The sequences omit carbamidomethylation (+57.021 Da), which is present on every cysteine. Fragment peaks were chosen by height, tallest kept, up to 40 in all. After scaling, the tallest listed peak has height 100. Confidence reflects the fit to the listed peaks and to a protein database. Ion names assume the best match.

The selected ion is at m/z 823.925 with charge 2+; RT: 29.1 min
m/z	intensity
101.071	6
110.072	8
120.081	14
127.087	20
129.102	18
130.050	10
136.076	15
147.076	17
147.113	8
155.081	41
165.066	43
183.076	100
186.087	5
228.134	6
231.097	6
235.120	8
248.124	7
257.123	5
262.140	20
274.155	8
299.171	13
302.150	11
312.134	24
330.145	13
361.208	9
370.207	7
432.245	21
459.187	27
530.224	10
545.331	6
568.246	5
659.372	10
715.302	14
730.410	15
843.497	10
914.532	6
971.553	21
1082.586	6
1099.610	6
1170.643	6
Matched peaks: 147.113 = y1 +K | 262.140 = y2 +D | 361.208 = y3 +V | 432.245 = y4 +A | 545.331 = y5 +I | 659.372 = y6 +N | 730.410 = y7 +A | 843.497 = y8 +L | 914.532 = y9 +A | 971.553 = y10 +G | 1099.610 = y11 +Q | 1170.643 = y12 +A | 129.102 = y1-H2O | 1082.586 = y11-NH3 | 183.076 = b2-H2O | 330.145 = b3-H2O | 459.187 = b4-H2O | 530.224 = b5-H2O | 715.302 = b7-H2O | 186.087 = int QG | 228.134 = int NI | 257.123 = int AQG | 299.171 = int LAN | 370.207 = int QGAL | 101.071 = Q immonium | 120.081 = F immonium
Plausible peptides:
- [+42.0106]-ASFEAQGALANIAVDK: near certain, 99%
Molecular formula: C72H115N19O25 | Intensity explained: 63% | Cleavages seen: 12 of 15 | Protein match: HLA class II histocompatibility antigen, DR alpha chain (HLA-DRA, P01903) | Position in protein: 77-92 | Precursor neutral mass: 1645.835 Da | Stretches of unproven order: A1-E4

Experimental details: The analysed material came from Homo sapiens. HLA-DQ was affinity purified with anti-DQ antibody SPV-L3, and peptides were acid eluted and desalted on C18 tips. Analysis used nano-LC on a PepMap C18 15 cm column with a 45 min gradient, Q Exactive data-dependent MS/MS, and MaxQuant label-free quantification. Conditions of this sample: strain: EBV-transformed B-lymphoblastoid cell line; material: cells; medium: RPMI with 10% fetal calf serum; extract: HLA-DQ bound peptides, anti-DQ affinity purification and acid elution; method: nano-LC C18, Q Exactive data-dependent acquisition, positive mode. Spectra were acquired by HCD fragmentation.